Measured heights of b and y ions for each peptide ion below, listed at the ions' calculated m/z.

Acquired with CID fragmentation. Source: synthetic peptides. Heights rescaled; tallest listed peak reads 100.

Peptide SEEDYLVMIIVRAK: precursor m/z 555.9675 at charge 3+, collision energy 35
(217.0819 : 7) = b2+,
(465.3019 : 1) = y8++,
(521.8439 : 3) = y9++,
(603.3755 : 4) = y10++,
(660.8890 : 13) = y11++,
(725.4103 : 100) = y12++,
(789.9316 : 3) = y13++

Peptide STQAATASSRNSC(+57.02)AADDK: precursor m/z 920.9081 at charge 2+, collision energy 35
(262.1397 : 6) = y2+,
(317.1456 : 5) = b3+,
(377.1667 : 17) = y3+,
(448.2038 : 16) = y4+,
(459.2198 : 3) = b5+,
(518.7275 : 14) = y9++,
(560.2675 : 3) = b6+,
(631.3046 : 5) = b7+,
(661.7913 : 6) = b13++,
(679.2715 : 9) = y6+,
(691.8019 : 17) = y13++,
(697.3099 : 6) = b14++,
(727.3204 : 10) = y14++,
(732.8284 : 5) = b15++,
(762.8390 : 12) = y15++,
(766.3036 : 12) = y7+,
(805.3687 : 7) = b9+,
(826.8683 : 32) = y16++,
(847.8553 : 14) = b17++,
(877.3922 : 5) = y17++,
(880.3465 : 22) = y8+,
(961.4697 : 13) = b10+,
(1036.4476 : 14) = y9+,
(1075.5127 : 13) = b11+,
(1123.4796 : 16) = y10+,
(1162.5447 : 12) = b12+,
(1210.5117 : 36) = y11+,
(1281.5488 : 37) = y12+,
(1322.5753 : 18) = b13+,
(1382.5964 : 20) = y13+,
(1393.6124 : 24) = b14+,
(1453.6335 : 14) = y14+,
(1464.6495 : 32) = b15+,
(1524.6707 : 4) = y15+,
(1579.6765 : 100) = b16+,
(1694.7035 : 21) = b17+

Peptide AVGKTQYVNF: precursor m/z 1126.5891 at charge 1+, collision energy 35
(457.2769 : 2) = b5+,
(542.2609 : 2) = y4+,
(585.3355 : 11) = b6+,
(670.3195 : 4) = y5+,
(748.3988 : 34) = b7+,
(771.3672 : 3) = y6+,
(847.4672 : 100) = b8+,
(899.4622 : 5) = y7+,
(956.4836 : 27) = y8+,
(961.5101 : 48) = b9+,
(1055.5520 : 2) = y9+

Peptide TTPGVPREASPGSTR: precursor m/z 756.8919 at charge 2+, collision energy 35
(276.1666 : 4) = y2+,
(357.1768 : 4) = b4+,
(420.2201 : 9) = y4+,
(456.2453 : 2) = b5+,
(498.7591 : 6) = b10++,
(517.2729 : 28) = y5+,
(529.2729 : 22) = y10++,
(578.8071 : 9) = y11++,
(604.3049 : 13) = y6+,
(607.3178 : 7) = y12++,
(619.3122 : 2) = b13++,
(655.8442 : 100) = y13++,
(669.8361 : 2) = b14++,
(675.3420 : 44) = y7+,
(706.3680 : 13) = y14++,
(709.3992 : 9) = b7+,
(804.3846 : 24) = y8+,
(838.4418 : 22) = b8+,
(909.4789 : 6) = b9+,
(996.5109 : 20) = b10+,
(1057.5385 : 13) = y10+,
(1150.5851 : 6) = b12+,
(1237.6172 : 7) = b13+,
(1310.6812 : 7) = y13+,
(1338.6648 : 15) = b14+

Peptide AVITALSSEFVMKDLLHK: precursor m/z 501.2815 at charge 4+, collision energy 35
(171.1128 : 4) = b2+,
(449.5761 : 1) = y11+++,
(456.2816 : 1) = b5+,
(478.5868 : 3) = y12+++,
(492.2890 : 4) = y8++,
(539.9605 : 1) = y14+++,
(565.8232 : 1) = y9++,
(573.6431 : 10) = y15+++,
(611.3377 : 100) = y16+++,
(630.3445 : 2) = y10++,
(644.3605 : 2) = y17+++,
(673.8605 : 3) = y11++,
(717.3765 : 9) = y12++,
(773.9185 : 3) = y13++,
(809.4371 : 9) = y14++,
(859.9735 : 2) = b16++

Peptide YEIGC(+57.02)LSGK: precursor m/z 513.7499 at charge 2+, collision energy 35
(204.1343 : 2) = y2+,
(291.1663 : 3) = y3+,
(293.1132 : 54) = b2+,
(367.6969 : 3) = y7++,
(404.2504 : 3) = y4+,
(406.1973 : 10) = b3+,
(432.2182 : 1) = y8++,
(463.2187 : 3) = b4+,
(564.2810 : 4) = y5+,
(621.3025 : 43) = y6+,
(623.2494 : 2) = b5+,
(734.3865 : 100) = y7+,
(736.3334 : 3) = b6+,
(823.3655 : 2) = b7+,
(863.4291 : 4) = y8+

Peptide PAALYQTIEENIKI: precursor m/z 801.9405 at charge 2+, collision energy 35
(240.1343 : 3) = b3+,
(260.1969 : 24) = y2+,
(353.2183 : 19) = b4+,
(373.2809 : 8) = y3+,
(487.3239 : 22) = y4+,
(516.2817 : 32) = b5+,
(544.3033 : 2) = y9++,
(616.3665 : 40) = y5+,
(625.8350 : 3) = y10++,
(644.3402 : 34) = b6+,
(682.3770 : 3) = y11++,
(717.8956 : 3) = y12++,
(736.3932 : 14) = b13++,
(745.4091 : 100) = y6+,
(858.4931 : 64) = y7+,
(959.5408 : 70) = y8+,
(987.5146 : 23) = b9+,
(1087.5994 : 69) = y9+,
(1116.5571 : 21) = b10+,
(1230.6001 : 27) = b11+,
(1250.6627 : 82) = y10+,
(1343.6842 : 82) = b12+,
(1363.7467 : 21) = y11+,
(1434.7838 : 10) = y12+

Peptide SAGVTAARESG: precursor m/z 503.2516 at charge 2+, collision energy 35
(159.0764 : 4) = b2+,
(163.0713 : 2) = y2+,
(216.0979 : 10) = b3+,
(292.1139 : 2) = y3+,
(315.1663 : 37) = b4+,
(346.1721 : 2) = y7++,
(395.7063 : 1) = y8++,
(416.2140 : 18) = b5+,
(422.2196 : 3) = b9++,
(424.2170 : 12) = y9++,
(448.2150 : 14) = y4+,
(459.7356 : 2) = y10++,
(465.7356 : 45) = b10++,
(487.2511 : 16) = b6+,
(519.2521 : 25) = y5+,
(558.2882 : 6) = b7+,
(590.2892 : 20) = y6+,
(691.3369 : 100) = y7+,
(714.3893 : 7) = b8+,
(790.4053 : 2) = y8+,
(843.4319 : 10) = b9+,
(847.4268 : 16) = y9+

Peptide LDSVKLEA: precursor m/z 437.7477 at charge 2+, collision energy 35
(219.0975 : 2) = y2+,
(229.1183 : 53) = b2+,
(316.1503 : 6) = b3+,
(323.6921 : 3) = y6++,
(332.1816 : 3) = y3+,
(381.2056 : 1) = y7++,
(393.2238 : 21) = b7++,
(415.2187 : 4) = b4+,
(460.2766 : 19) = y4+,
(543.3137 : 1) = b5+,
(559.3450 : 8) = y5+,
(646.3770 : 100) = y6+,
(656.3978 : 4) = b6+,
(761.4039 : 10) = y7+,
(785.4404 : 18) = b7+

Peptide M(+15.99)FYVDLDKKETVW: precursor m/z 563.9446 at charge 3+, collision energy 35
(205.0972 : 11) = y1+,
(295.1111 : 8) = b2+,
(395.7265 : 8) = y6++,
(458.1744 : 11) = b3+,
(509.7820 : 26) = y8++,
(514.7415 : 5) = b8++,
(616.8297 : 16) = y10++,
(643.3103 : 3) = b10++,
(662.3508 : 5) = y5+,
(672.2698 : 11) = b5+,
(698.3614 : 100) = y11++,
(743.3683 : 24) = b12++,
(771.8956 : 26) = y12++,
(900.3808 : 5) = b7+,
(1028.4757 : 3) = b8+

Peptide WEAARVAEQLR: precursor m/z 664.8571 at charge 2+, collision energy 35
(288.2030 : 4) = y2+,
(316.1292 : 7) = b2+,
(387.1663 : 4) = b3+,
(416.2616 : 25) = y3+,
(436.2591 : 2) = y7++,
(471.7776 : 2) = y8++,
(507.2962 : 100) = y9++,
(521.2593 : 2) = b9++,
(545.3042 : 5) = y4+,
(571.8174 : 4) = y10++,
(614.3045 : 8) = b5+,
(616.3413 : 16) = y5+,
(713.3729 : 2) = b6+,
(715.4097 : 22) = y6+,
(784.4100 : 6) = b7+,
(913.4526 : 26) = b8+,
(1013.5851 : 1) = y9+,
(1041.5112 : 10) = b9+,
(1154.5953 : 12) = b10+